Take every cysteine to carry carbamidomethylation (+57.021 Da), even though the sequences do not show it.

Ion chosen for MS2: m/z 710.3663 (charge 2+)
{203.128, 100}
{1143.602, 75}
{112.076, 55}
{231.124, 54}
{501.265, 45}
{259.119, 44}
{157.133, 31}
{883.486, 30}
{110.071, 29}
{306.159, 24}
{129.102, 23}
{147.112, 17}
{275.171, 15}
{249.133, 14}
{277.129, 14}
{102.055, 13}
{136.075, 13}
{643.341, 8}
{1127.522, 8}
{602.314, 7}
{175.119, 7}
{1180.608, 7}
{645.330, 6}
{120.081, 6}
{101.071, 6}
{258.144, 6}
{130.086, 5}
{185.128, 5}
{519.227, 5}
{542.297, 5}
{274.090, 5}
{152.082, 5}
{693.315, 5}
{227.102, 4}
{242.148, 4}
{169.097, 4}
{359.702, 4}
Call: (+42.01)-PHPYPALTPEQK
Confidence in the match: high
Calculated monoisotopic mass: 1418.7194 Da | Error: -1.0 ppm | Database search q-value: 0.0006 | Source protein: Fructose-bisphosphate aldolase A (Aldoa, P05064) | Stretches of unproven order: P1-H2, P3-Y4, P5-L7, P9-E10
Marked peaks: imm. Q (101.071); imm. E (102.055); imm. H (110.071); a(1)+ (112.076); y(1)-H2O+ (129.102); y(1)-NH3+ (130.086); imm. Y (136.075); y(1)+ (147.112); int AL-CO (157.133); int PA (169.097); int AL (185.128); int PE (227.102); a(2)+ (249.133); y(2)-NH3+ (258.144); b(2)-H2O+ (259.119); y(2)+ (275.171); b(2)+ (277.129); y(4)+ (501.265); int PYPAL (542.297); y(5)+ (602.314); int PYPALT (643.341); y(8)+ (883.486); y(10)+ (1143.602)

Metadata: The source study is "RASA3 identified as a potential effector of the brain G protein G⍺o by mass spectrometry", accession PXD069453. Sample origin: Mus musculus. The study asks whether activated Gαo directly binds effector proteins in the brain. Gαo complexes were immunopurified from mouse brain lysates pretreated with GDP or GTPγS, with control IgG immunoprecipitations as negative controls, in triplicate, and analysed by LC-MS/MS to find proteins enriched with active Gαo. Sample details: material: whole brain lysate immunoprecipitate; treatment: control IgG IP; extract: gel plug in-gel tryptic digest. Enzyme: trypsin. The peptides were measured on Q Exactive Plus.